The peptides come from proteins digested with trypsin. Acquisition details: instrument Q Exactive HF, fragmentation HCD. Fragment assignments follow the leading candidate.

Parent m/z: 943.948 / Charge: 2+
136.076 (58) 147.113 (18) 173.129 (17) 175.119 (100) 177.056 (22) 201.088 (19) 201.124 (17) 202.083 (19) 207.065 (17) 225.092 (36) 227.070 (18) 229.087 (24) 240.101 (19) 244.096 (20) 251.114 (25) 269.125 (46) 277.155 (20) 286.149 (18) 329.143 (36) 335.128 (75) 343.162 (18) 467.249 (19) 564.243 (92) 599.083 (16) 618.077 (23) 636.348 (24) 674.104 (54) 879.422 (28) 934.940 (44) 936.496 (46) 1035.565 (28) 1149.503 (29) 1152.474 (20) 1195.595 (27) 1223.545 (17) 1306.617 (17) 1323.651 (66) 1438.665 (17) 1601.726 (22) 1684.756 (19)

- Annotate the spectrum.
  {"y1 +R": 175.119, "y5": 636.348, "y8 +SNV": 936.496, "y9 +V": 1035.565, "y10 +C[Carbamidomethyl]": 1195.595, "y11 +Q": 1323.651, "y12 +D": 1438.665, "y13 +Y": 1601.726, "y14^2 +R": 879.422, "b2 +ER": 286.149, "b4 +YD": 564.243, "b9": 1152.474, "y11-NH3": 1306.617, "b2-NH3": 269.125, "p-H2O^2": 934.940, "int. SN": 202.083, "int. DQ": 244.096, "imm(Y)": 136.076}

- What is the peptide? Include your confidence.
  ERYDQC[Carbamidomethyl]VSNVSNFLR, probability 99%

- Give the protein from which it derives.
  Eukaryotic peptide chain release factor GTP-binding subunit (SUP35, P05453), residues 418 to 432.

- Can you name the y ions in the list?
  y1, y5, y8, y9, y10, y11, y12, y13 and y14.

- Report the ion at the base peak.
  Identity of m/z 175.119: y1 - the last residue (R), charge 1+.

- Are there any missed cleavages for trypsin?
  The count is 1, after R2.